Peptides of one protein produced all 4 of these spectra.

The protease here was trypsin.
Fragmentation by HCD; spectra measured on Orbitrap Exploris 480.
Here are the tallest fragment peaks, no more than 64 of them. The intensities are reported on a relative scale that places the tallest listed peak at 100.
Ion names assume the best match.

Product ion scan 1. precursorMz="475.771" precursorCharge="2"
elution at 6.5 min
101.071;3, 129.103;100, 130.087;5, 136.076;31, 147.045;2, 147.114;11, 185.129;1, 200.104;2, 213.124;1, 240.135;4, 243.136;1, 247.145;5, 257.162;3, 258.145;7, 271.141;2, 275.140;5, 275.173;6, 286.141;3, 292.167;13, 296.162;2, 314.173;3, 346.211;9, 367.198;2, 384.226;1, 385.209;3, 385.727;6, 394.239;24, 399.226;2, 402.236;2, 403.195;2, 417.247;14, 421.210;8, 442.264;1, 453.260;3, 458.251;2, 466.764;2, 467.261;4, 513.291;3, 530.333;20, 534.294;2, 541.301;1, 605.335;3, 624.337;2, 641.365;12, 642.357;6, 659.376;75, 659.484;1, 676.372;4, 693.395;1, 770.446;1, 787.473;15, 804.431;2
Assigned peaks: 129.10 y(1)-H2O; 659.38 y(6); 136.08 immonium Y; 394.24 y(7) 2+; 530.33 y(5); 787.47 y(7); 417.25 y(4); 292.17 b(2); 641.37 y(6)-H2O; 147.11 y(1); 346.21 y(3); 421.21 b(3); 258.15 y(2)-NH3; 385.73 y(7)-NH3 2+; 275.17 y(2); 275.14 b(2)-NH3; 130.09 y(1)-NH3; 676.37 b(6); 467.26 p-NH3 2+; 101.07 immonium Q; 257.16 y(2)-H2O; 385.21 internal ELAA; 314.17 internal ELA; 605.34 b(5); 200.10 internal AQ; 296.16 internal ELA-H2O; 804.43 b(7); 534.29 b(4); 271.14 internal AAQ; 466.76 p-H2O 2+; 384.23 internal LAAQ; 243.14 internal EL; 770.45 y(7)-NH3; 185.13 internal LA
ID: YKELAAQK, probability 99%

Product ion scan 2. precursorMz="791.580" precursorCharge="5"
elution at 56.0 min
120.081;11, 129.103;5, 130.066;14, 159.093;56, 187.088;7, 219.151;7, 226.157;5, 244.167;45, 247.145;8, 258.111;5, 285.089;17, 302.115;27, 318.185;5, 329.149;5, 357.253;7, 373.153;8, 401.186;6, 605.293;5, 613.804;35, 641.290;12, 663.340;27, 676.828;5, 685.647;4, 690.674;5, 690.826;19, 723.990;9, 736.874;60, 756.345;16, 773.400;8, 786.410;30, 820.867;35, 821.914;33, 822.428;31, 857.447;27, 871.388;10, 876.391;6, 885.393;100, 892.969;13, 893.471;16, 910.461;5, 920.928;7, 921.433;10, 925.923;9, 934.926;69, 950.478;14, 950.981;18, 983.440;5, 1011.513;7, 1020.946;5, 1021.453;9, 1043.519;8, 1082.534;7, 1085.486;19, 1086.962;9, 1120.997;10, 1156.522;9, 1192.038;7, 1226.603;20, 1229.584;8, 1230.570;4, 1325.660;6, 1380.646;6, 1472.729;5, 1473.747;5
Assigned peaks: 885.39 b(15) 2+; 934.93 b(16) 2+; 736.87 y(14) 2+; 159.09 immonium W; 244.17 y(2); 613.80 y(12) 2+; 820.87 b(14) 2+; 786.41 y(15) 2+; 302.12 internal WD; 663.34 y(13) 2+; 857.45 y(17) 2+; 1226.60 y(12); 690.83 b(12) 2+; 1085.49 b(18) 2+; 950.98 y(19) 2+ 13C; 893.47 y(18) 2+ 13C; 756.35 b(13) 2+; 950.48 y(19) 2+; 892.97 y(18) 2+; 641.29 b(11) 2+; 120.08 immonium F; 1121.00 b(19) 2+; 1156.52 b(20) 2+; 723.99 b(18) 3+; 925.92 b(16)-H2O 2+; 247.15 internal VF; 1043.52 y(20) 2+; 773.40 y(7); 373.15 internal WDA; 219.15 internal VF-CO; 1082.53 y(10); 357.25 y(3); 1011.51 y(9); 1192.04 b(21) 2+; 1380.65 b(12); 876.39 b(15)-H2O 2+; 401.19 internal VWD; 1325.66 y(13); 329.15 internal DAAA; 910.46 y(8); 318.19 internal AVF; 226.16 y(2)-H2O; 1472.73 y(14); 258.11 internal DAA; 129.10 y(1)-H2O; 605.29 y(12)-NH3 2+; 685.65 b(17) 3+
ID: LMNLHAFDHSDVMEEVWDAAAVFVGSATHNNGMLPK, probability 99%

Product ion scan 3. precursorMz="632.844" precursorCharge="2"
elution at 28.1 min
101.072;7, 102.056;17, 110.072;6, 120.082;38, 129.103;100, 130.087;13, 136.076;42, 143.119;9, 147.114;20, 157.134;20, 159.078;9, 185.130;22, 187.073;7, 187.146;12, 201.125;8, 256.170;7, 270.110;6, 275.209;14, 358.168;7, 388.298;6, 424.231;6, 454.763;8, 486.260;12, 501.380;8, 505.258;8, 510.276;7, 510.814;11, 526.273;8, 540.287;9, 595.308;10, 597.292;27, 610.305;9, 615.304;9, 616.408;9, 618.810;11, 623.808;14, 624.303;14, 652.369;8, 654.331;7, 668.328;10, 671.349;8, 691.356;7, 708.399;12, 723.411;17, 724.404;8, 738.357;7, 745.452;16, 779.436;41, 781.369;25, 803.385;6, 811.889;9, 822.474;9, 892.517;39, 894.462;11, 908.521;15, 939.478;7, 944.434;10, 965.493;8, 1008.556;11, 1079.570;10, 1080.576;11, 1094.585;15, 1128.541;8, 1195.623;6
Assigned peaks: 129.10 y(1)-H2O; 779.44 y(7); 892.52 y(8); 120.08 immonium F; 147.11 y(1); 102.06 immonium E; 130.09 y(1)-NH3; 708.40 y(6); 486.26 b(4); 510.81 y(9) 2+; 595.31 y(5); 652.37 b(6)-H2O
ID: DEKIALFDSVK, probability 99%

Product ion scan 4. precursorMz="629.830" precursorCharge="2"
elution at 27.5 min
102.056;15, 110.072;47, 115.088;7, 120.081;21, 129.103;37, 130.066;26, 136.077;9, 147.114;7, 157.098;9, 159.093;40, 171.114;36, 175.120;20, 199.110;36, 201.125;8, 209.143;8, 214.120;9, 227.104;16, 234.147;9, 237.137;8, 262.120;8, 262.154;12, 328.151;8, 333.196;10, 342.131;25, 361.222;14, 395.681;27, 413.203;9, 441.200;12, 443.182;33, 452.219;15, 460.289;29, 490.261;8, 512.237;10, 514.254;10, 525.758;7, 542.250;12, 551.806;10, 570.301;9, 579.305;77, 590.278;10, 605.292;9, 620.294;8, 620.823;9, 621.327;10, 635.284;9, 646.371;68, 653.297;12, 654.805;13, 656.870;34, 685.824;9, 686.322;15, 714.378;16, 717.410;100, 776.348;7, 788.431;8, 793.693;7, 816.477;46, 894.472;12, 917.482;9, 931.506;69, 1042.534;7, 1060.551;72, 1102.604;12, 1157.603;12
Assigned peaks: 717.41 y(6); 579.31 y(10) 2+; 1060.55 y(9); 931.51 y(8); 646.37 y(5); 816.48 y(7); 159.09 immonium W; 199.11 b(2); 171.11 a(2); 443.18 b(4); 460.29 y(4); 342.13 internal PED; 175.12 y(1); 227.10 internal PE; 102.06 immonium E; 361.22 y(3); 441.20 internal PEDV; 1157.60 y(10); 542.25 b(5); 262.15 y(2); 621.33 p-H2O 2+ 13C; 514.25 a(5); 512.24 internal PEDVA; 570.30 y(10)-H2O 2+; 620.82 p-H2O 2+; 328.15 b(3); 1042.53 y(9)-H2O
ID: TPEDVAWVVSR, probability 99%

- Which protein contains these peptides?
  MBL fold metallo-hydrolase (C3Y92_04040, A0A4P6HJ40, Solidesulfovibrio carbinolicus).

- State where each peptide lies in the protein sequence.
  DEKIALFDSVK (42-52), TPEDVAWVVSR (232-242), YKELAAQK (243-250), LMNLHAFDHSDVMEEVWDAAAVFVGSATHNNGMLPK (286-321).

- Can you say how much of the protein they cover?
  Coverage by residue: 66 of 402 (16%).